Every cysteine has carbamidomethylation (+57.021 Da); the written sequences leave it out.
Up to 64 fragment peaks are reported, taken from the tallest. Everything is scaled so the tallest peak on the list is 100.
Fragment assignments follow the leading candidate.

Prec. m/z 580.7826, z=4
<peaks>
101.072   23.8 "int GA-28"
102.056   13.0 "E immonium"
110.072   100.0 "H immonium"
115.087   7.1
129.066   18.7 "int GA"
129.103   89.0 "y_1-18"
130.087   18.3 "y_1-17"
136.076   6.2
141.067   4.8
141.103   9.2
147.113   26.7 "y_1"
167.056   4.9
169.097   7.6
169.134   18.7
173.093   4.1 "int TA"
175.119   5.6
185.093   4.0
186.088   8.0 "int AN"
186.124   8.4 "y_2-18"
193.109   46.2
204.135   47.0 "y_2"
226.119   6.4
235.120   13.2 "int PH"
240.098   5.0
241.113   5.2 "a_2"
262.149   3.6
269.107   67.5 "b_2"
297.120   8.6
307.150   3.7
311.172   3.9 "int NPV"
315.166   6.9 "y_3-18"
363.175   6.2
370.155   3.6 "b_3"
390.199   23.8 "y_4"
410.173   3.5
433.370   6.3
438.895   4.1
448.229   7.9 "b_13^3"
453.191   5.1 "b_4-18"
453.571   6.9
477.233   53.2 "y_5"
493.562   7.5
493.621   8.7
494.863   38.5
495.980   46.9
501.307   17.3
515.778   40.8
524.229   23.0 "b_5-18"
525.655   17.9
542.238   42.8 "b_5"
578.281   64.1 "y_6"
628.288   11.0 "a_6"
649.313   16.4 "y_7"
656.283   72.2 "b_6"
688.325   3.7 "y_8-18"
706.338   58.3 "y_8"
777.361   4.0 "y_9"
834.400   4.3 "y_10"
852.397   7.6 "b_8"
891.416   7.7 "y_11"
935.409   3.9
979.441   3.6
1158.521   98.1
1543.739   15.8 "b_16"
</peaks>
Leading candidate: HMTTANPVKPHGASGGAGATSGEGK
P(correct): 0.99
PTMs: none
Molecular formula: C95H154N32O34S
Precursor error: -0.6 ppm
Matched intensity: 66%
Bonds covered: 16 of 24
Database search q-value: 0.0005
Species: Trypanosoma brucei
Order not shown by the fragments: H1-M2, T4-A5, P7-V8, K9-A13, G22-E23

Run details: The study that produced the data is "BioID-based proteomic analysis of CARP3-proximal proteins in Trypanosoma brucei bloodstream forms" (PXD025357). The sample derives from Trypanosoma brucei. Sample details: material: cells; time: bloodstream form. The protease used was trypsin. Data were collected on Q Exactive. These are deconvoluted peaks, so an ion of higher charge, the precursor included, can appear at its 1+ m/z.